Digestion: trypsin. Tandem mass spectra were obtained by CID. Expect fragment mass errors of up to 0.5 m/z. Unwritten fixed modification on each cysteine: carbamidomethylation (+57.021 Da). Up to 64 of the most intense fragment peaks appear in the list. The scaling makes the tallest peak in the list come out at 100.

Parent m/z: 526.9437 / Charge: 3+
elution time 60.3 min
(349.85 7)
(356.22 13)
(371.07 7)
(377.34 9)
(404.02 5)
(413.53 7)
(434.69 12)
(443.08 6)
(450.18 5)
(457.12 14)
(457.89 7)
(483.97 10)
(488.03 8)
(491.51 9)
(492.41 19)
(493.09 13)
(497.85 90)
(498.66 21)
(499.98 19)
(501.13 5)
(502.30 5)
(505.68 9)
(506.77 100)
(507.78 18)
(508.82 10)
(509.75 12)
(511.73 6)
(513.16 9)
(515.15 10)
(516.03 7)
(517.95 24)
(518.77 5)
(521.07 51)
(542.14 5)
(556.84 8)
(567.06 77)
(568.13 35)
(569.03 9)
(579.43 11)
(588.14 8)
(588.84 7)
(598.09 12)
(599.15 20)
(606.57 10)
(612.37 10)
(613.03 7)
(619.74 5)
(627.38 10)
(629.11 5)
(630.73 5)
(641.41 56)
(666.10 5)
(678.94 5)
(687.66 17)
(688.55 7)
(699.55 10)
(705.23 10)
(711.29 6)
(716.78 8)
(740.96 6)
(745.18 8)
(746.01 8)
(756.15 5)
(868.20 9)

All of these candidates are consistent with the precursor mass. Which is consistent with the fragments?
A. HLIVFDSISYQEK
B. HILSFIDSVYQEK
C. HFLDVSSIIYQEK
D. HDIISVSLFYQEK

Choose B, HILSFIDSVYQEK.

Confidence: high, 95%
Labelled peaks: b6^2 = 356.22, y6^2 = 377.34, y7^2 = 434.69, b8^2 = 457.12, y8^2 = 491.51, b9-H2O^2 = 497.85, b9^2 = 506.77, precursor-H2O^3 = 521.07, y4 = 567.06, y4 M+1 = 568.13, b10-H2O^2 = 579.43, b6 = 711.29, b12^2 = 716.78